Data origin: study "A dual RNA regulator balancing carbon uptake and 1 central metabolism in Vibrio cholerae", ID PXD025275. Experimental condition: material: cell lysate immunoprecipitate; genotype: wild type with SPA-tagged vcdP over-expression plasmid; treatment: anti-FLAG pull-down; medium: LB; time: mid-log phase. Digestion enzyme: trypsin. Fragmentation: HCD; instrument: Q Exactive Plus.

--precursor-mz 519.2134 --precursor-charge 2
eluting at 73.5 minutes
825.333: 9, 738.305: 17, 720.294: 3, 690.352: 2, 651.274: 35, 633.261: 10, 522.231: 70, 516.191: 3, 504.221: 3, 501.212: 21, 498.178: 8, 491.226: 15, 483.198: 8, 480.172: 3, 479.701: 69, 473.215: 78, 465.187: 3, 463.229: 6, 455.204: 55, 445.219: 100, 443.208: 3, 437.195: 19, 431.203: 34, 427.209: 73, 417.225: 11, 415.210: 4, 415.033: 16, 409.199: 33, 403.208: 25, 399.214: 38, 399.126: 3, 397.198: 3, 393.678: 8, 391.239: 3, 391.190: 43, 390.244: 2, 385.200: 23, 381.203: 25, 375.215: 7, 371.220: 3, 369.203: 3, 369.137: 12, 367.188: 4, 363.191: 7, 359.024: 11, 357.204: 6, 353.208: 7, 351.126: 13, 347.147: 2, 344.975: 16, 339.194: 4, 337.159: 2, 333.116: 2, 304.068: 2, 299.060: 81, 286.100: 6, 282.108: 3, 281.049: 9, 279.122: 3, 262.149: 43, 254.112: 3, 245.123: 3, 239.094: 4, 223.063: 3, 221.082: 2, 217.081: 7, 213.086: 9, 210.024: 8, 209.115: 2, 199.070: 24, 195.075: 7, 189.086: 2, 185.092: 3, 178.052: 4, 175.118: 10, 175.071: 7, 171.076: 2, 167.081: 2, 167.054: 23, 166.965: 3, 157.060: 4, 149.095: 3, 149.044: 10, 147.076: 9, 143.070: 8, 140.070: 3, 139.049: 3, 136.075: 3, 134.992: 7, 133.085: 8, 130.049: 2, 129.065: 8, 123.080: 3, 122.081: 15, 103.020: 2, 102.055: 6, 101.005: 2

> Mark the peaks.
175.118: y1
262.149: y2
391.190: y3
522.231: y4
651.274: y5
738.305: y6
825.333: y7
213.086: b2
516.191: b5
245.123: y2-NH3
504.221: y4-H2O
633.261: y5-H2O
720.294: y6-H2O
195.075: b2-H2O
282.108: b3-H2O
369.137: b4-H2O
498.178: b5-H2O
185.092: a2
102.055: immonium E

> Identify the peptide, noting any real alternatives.
[Gln->pyro-Glu]-QTSSEMESR - 99%

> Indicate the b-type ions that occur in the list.
b2 and b5.

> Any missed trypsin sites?
No site was missed.

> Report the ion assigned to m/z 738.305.
At m/z 738.305 the ion is y6, which denotes the last 6 residues (SEMESR), charge 1+.

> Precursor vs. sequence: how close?
m/z (calc) = 519.2138; error = -0.9 ppm.